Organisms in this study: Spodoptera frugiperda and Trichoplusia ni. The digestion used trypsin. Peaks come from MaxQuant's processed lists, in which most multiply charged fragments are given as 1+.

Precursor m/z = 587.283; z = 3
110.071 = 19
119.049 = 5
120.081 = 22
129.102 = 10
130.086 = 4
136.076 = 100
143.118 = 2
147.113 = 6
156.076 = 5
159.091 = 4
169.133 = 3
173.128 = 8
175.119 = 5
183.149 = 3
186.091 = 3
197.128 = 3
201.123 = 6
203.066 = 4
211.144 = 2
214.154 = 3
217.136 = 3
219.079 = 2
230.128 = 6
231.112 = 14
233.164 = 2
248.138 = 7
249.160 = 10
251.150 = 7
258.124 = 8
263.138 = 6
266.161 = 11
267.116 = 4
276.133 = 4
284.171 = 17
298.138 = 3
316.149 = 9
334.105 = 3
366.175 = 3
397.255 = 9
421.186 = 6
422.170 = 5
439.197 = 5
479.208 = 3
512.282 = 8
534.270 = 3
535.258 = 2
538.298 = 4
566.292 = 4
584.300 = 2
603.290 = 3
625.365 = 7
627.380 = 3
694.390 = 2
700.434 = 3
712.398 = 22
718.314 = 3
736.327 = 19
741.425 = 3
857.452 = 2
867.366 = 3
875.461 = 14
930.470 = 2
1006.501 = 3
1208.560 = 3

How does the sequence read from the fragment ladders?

The 3+ precursor ion, m/z 587.283, has neutral mass 1758.827 Da.

For the y series, read from the C-terminus and start from water plus a proton (19.018):
y1 147.113: +128.095 = K
y2 284.171: +137.058 = H
y3 397.255: +113.084 = L/I
y4 512.282: +115.027 = D
y5 625.365: +113.083 = L/I
y6 712.398: +87.033 = S
y7 875.461: +163.063 = Y
y8 1006.501: +131.040 = M
y10 1208.560: +202.059 = perhaps A + M, or D + S (order unknown)
The gap from the last y ion to the whole peptide (MH+) is 551.27, which corresponds to a stretch that the mass alone does not identify

Reading from the N-terminal end, the b series starts at a proton (1.007):
b2 276.133: +275.126 = perhaps F + Q, or K + M(+15.99) (order unknown)
b3 439.197: +163.064 = Y

The complement of y 1208.560 lies 113.08 from b 439.197: L/I

Result: {275.126}YL{202.059}MYSLDLHK, incomplete where a mass is shown. Mass does not tell L from I, so L stands for either.

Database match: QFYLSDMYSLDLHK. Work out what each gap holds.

QF weighs 275.127, for the gap of 275.126.
SD weighs 202.059, for the gap of 202.059.
Calculated mass 1758.829 Da; observed 1758.827 Da.

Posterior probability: 99%
Fragment ions: 136.076 imm. Y; 120.081 imm. F; 712.398 y6; 110.071 imm. H; 736.327 b6-H2O; 284.171 y2; 875.461 y7; 266.161 y2-H2O; 129.102 y1-H2O; 316.149 int. LSD; 397.255 y3; 258.124 b2-H2O; 512.282 y4; 173.128 int. LS-CO; 251.150 int. LH; 248.138 a2; 625.365 y5; 147.113 y1; 201.123 int. LS; 421.186 b3-H2O; 422.170 b3-NH3; 439.197 b3; 130.086 y1-NH3; 203.066 int. SD; 276.133 b2; 334.105 int. SDM; 1208.560 y10; 867.366 b7-H2O; 298.138 int. LSD-H2O; 534.270 b4-H2O; 366.175 int. DLH; 1006.501 y8; 694.390 y6-H2O; 535.258 b4-NH3; 857.452 y7-H2O